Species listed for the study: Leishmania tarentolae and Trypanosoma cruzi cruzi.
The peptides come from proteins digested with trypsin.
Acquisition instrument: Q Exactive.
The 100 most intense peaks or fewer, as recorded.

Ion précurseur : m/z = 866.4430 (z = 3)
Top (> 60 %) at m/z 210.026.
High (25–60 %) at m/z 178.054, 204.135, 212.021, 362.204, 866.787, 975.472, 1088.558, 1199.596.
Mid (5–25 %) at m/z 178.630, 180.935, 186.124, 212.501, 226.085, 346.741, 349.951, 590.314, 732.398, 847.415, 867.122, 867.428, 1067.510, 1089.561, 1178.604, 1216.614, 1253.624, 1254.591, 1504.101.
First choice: VTIRDTEHDSVKQLQDAALDGTGK 90%
Modified residues: none; Chemical formula: C108H181N33O41; Precursor error: -0.8 ppm; Matched intensity: 47%; Cleavages seen: 9 of 23; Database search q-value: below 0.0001; Source protein: Uncharacterized protein (LtaPh_1500700, A0A640KBX9); Species: Leishmania tarentolae; Residues the ladder does not order: V1-D9, S10-V11, D16-A18, L19-D20, G21-T22, G23-K24
Fragment ions: {"186.124": "y2-H2O", "204.135": "y2", "362.204": "y4", "590.314": "y6", "847.415": "y9", "975.472": "y10", "1067.510": "b9", "1088.558": "y11", "1089.561": "y11 iso1", "1199.596": "y12-NH3", "1216.614": "y12", "1253.624": "b11"}